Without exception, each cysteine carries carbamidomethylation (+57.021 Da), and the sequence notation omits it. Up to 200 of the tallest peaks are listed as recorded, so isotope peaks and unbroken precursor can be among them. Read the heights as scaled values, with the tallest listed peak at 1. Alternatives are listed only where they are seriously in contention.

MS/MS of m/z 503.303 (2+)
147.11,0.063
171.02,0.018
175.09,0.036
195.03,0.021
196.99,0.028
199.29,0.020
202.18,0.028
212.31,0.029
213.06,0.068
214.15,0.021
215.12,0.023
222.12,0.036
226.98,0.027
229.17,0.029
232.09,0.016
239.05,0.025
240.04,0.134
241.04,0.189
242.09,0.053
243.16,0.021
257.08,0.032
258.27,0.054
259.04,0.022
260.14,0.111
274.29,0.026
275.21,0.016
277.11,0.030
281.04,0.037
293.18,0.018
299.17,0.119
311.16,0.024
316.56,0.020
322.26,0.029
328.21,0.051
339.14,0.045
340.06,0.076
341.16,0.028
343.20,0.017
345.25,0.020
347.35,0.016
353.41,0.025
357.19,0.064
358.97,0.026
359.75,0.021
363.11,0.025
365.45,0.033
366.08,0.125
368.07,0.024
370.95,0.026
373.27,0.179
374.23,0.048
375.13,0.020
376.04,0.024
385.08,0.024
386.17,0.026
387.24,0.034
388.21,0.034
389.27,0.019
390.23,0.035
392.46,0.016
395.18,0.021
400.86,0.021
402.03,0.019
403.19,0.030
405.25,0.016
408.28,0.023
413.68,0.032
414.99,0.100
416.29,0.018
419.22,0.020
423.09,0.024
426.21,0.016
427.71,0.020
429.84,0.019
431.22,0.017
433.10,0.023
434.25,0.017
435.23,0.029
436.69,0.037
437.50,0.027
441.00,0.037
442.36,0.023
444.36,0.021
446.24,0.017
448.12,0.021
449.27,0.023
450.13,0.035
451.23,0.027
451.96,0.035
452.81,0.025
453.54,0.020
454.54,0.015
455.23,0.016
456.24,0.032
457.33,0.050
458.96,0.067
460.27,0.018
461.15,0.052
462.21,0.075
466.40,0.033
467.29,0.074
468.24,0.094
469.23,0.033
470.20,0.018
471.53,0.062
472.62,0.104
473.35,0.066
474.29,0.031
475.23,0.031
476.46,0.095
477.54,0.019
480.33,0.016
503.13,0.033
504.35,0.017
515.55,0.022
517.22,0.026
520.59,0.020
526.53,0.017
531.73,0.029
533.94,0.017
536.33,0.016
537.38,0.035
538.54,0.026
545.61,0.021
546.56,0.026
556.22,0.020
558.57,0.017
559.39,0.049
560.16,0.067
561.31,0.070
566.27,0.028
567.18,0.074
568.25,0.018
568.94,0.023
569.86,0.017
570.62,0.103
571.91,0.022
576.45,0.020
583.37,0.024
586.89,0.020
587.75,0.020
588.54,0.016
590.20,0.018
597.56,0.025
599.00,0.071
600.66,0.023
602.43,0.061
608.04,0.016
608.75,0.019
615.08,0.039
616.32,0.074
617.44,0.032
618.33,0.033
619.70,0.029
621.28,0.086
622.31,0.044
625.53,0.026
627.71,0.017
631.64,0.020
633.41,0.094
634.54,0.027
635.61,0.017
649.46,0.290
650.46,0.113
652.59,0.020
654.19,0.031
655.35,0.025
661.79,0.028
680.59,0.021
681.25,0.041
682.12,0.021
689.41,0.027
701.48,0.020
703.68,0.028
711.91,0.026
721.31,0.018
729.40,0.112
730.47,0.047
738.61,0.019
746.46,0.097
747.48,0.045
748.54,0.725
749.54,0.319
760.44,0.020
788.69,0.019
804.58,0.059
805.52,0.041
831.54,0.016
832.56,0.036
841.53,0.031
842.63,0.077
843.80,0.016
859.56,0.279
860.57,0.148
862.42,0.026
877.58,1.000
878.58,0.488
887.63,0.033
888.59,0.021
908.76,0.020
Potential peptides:
1. KEVFELLK - 0.98
Mods: none
Formula: C48H80N10O13
Share of listed intensity explained: 42%
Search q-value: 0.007
Residues whose order the peaks leave open: F4-E5
Ion assignments: y1 at 147.11 | b2-NH3 at 241.04 | b2 at 258.27 | y2 at 260.14 | y3 at 373.27 | y3 M+1 at 374.23 | b5-NH3 at 616.32 | b5-NH3 M+1 at 617.44 | b5 at 633.41 | b5 M+1 at 634.54 | y5 at 649.46 | y5 M+1 at 650.46 | b6-NH3 at 729.40 | b6 at 746.46 | b6 M+1 at 747.48 | y6 at 748.54 | y6 M+1 at 749.54 | b7-H2O at 841.53 | b7 at 859.56 | y7 at 877.58 | y7 M+1 at 878.58

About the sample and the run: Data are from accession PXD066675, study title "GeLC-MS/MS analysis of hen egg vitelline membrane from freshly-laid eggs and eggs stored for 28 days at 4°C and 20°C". Biological source: Gallus gallus. The sample: strain: Lohmann Tradition laying hens; material: egg vitelline membrane; time: 28 days storage; treatment: storage at 4 °C. Digested with trypsin. The measurements were made on LTQ Orbitrap Velos. Fragment masses are of low resolution, good to about 0.5 m/z.